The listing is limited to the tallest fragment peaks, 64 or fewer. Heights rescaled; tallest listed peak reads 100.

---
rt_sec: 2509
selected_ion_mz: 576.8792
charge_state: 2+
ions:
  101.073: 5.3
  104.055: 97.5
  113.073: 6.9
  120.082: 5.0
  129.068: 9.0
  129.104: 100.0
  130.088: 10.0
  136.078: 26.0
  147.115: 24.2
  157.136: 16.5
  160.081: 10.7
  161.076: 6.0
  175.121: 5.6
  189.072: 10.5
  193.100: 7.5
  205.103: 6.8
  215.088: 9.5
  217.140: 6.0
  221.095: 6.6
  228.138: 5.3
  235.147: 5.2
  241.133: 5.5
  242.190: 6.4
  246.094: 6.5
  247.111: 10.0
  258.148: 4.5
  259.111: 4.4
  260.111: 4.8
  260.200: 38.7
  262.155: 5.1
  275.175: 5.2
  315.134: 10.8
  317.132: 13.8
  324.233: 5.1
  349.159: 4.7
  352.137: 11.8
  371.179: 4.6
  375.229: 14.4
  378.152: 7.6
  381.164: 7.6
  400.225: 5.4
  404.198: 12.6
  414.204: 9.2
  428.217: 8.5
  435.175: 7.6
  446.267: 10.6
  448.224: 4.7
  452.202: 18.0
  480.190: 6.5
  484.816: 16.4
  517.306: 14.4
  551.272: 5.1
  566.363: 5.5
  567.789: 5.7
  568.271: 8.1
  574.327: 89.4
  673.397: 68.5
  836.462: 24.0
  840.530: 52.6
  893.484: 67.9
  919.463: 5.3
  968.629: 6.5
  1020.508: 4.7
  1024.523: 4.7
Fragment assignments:
mz,ion
101.073,immonium Q
129.104,y1-18
130.088,y1-17
147.115,y1
157.136,a2
258.148,y2-17
275.175,y2
484.816,y8^2+
517.306,y4
840.530,y7
968.629,y8
Sequence: AIKPLLLEQK
Confidence: 90%
Molecular formula: C54H97N13O14; Theoretical neutral mass: 1151.7278 Da; Precursor error: +13.9 ppm; Share of listed intensity explained: 25%; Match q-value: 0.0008

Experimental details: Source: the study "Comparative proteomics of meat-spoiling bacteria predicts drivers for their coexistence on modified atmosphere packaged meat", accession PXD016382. Experimental condition: material: bacterial cells; medium: meat simulation medium; time: exponential growth phase. Digestion enzyme: trypsin. Data were collected with HCD fragmentation on Q Exactive HF-X.